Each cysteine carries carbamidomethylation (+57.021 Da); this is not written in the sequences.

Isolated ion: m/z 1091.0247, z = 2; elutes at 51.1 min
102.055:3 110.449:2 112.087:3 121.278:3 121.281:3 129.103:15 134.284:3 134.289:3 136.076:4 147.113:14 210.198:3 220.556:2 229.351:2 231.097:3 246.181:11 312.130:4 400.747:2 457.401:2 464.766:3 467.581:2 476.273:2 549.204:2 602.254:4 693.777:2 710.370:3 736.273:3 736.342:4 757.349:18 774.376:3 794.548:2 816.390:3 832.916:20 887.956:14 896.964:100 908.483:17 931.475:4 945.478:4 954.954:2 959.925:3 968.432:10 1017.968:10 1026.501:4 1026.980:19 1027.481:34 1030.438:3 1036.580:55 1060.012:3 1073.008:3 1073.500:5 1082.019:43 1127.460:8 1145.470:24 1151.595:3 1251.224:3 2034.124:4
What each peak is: {"147.113": "y1+ +K", "246.181": "y2+ +V", "476.273": "y4+ +TE", "710.370": "y6+ +AY", "1036.580": "y9+ +GLR", "1151.595": "y10+ +D", "896.964": "y16++", "1026.501": "y19++ +SGN(deam)", "602.254": "b6+", "1030.438": "b10+", "1145.470": "b11+ +D", "736.342": "b14++ +GLR", "968.432": "b18++", "1017.968": "b19++ +V", "129.103": "y1-H2O+", "887.956": "y16-H2O++", "945.478": "y17-H2O++", "1127.460": "b11-H2O+", "959.925": "b18-NH3++", "102.055": "a1+", "1082.019": "precursor-H2O++", "231.097": "TE internal", "112.087": "immonium R-NH3", "136.076": "immonium Y"}
Rank 1: ESGN(deam)GRELGEDGLRAYTEVK [90%]
Theoretical neutral mass: 2180.0346 Da
Precursor mass error: +0.1 ppm
Intensity explained: 66%
Cleavages seen: 9 of 19
Observed mass: 2180.035 Da
Residues whose order the peaks leave open: S2-N4, G5-R6, E7-E10, G12-R14, A15-Y16, T17-E18

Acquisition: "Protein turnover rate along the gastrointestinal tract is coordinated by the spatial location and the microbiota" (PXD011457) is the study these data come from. Source organism: Mus musculus. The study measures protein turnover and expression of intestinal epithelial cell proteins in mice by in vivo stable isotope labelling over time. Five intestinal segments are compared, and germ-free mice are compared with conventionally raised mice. Recorded for this sample: fraction: SAX fraction pH 3. The digest was prepared with trypsin. The data were collected using HCD fragmentation.